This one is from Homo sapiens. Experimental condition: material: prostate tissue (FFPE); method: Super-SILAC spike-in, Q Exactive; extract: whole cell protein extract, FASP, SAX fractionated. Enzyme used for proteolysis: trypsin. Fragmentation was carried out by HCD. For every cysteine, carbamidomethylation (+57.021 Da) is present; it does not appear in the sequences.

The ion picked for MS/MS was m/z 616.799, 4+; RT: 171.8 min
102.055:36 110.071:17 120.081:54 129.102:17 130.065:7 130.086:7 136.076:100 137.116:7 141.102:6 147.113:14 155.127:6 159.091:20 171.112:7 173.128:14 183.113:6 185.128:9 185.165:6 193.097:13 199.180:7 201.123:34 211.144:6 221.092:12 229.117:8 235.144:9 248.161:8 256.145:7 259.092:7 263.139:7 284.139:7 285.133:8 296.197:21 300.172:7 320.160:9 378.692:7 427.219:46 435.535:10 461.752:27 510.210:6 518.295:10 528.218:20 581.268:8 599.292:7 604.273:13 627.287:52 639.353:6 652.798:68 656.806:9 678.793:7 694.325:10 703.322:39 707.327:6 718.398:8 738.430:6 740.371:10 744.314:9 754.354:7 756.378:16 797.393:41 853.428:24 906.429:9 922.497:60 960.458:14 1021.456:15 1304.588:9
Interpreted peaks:
y1 +K	147.113
y2 +T	248.161
y8	906.429
y9 +N[+0.9840]	1021.456
y10^2 +W	604.273
y11 +P	1304.588
y11^2	652.798
y11^3	435.535
y12^2 +T	703.322
b2 +HF	285.133
b5 +AGD	528.218
b6 +V	627.287
b7 +L	740.371
b8 +G	797.393
b9 +Y	960.458
y1-H2O	129.102
y1-NH3	130.086
b5-H2O	510.210
a6	599.292
internal LG	171.112
internal VT-CO	173.128
internal VT-H2O	183.113
internal GY-CO	193.097
internal VT	201.123
internal GY	221.092
internal YV-CO	235.144
internal PW-CO	256.145
internal YV	263.139
internal PW	284.139
internal GYV	320.160
imm H	110.071
imm F	120.081
imm Y	136.076
imm W	159.091
Likeliest peptide: HFAGDVLGYVTPWN[+0.9840]SHGYDVTK (99%)
Modified residues: deamidation on N14
Chemical formula: C114H158N28O34
Calculated monoisotopic mass: 2463.1495 Da
Bonds covered: 13 of 21
Protein: Chitinase domain-containing protein 1 (CHID1, Q9BWS9)
Residues: 76-97
Organism: Homo sapiens
Neutral mass: 2463.167 Da
Residues the ladder does not order: H1-F2, A3-D5, S15-V20